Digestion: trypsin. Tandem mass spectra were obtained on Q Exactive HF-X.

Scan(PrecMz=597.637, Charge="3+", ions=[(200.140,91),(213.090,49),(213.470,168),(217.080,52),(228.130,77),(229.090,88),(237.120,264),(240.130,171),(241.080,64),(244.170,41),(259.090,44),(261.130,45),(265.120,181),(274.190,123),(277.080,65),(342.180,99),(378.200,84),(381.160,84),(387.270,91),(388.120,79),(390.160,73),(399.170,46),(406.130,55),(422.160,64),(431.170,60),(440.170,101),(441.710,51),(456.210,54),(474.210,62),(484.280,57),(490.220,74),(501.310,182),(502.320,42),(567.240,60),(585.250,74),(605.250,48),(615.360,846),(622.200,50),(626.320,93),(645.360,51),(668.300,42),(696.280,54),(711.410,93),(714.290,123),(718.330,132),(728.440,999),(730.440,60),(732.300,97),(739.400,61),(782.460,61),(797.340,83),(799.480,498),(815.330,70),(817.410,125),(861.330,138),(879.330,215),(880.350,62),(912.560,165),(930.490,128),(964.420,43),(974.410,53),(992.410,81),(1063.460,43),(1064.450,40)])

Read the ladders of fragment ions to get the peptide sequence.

The precursor at m/z 597.637, charge 3+, has a neutral mass of 1789.889 Da.

Starting from water plus a proton (19.018), the y series reads from the C-terminus:
y2 274.190: +255.172 = a gap that could be R + V
y3 387.270: +113.080 = L/I
y4 501.310: +114.040 = N
y5 615.360: +114.050 = N
y6 728.440: +113.080 = L/I
y7 799.480: +71.040 = A
y8 912.560: +113.080 = L/I
Intact peptide (MH+) less the final y ion: 878.34 = a stretch that the mass alone does not identify

Series: b; read from: N-terminus; start: a proton (1.007):
b 474.210: +473.203 = a stretch that the mass alone does not identify
b 732.300: +258.090 = maybe E + E
b 879.330: +147.030 = M(+15.99)
b 992.410: +113.080 = L/I
b 1063.460: +71.050 = A

Together the steps give <473.203><258.090>M(ox)LALNNL<255.172>, with each open stretch written as its mass. Mass does not tell L from I, so L stands for either.

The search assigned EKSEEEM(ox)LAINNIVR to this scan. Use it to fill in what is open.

EKSE weighs 473.212, for the gap of 473.203.
EE weighs 258.085, for the gap of 258.090.
VR weighs 255.170, for the gap of 255.172.
Its calculated mass is 1789.888 Da, and the precursor gives 1789.889.

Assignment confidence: confident
Fragment annotation: internal-SE = 217.08, internal-NN = 229.09, b2-H2O = 240.13, internal-EE-H2O = 241.08, internal-EE = 259.09, y2 = 274.19, y3 = 387.27, b7-H2O^2 = 431.17, b7^2 = 440.17, b4-H2O = 456.21, b4 = 474.21, y4-NH3 = 484.28, y4 = 501.31, b5-H2O = 585.25, y5 = 615.36, y6-NH3 = 711.41, b6-H2O = 714.29, y6 = 728.44, b6 = 732.30, y7-NH3 = 782.46, y7 = 799.48, b7-H2O = 861.33, b7 = 879.33, y8 = 912.56, a8 = 964.42, b8-H2O = 974.41, b8 = 992.41, b9 = 1063.46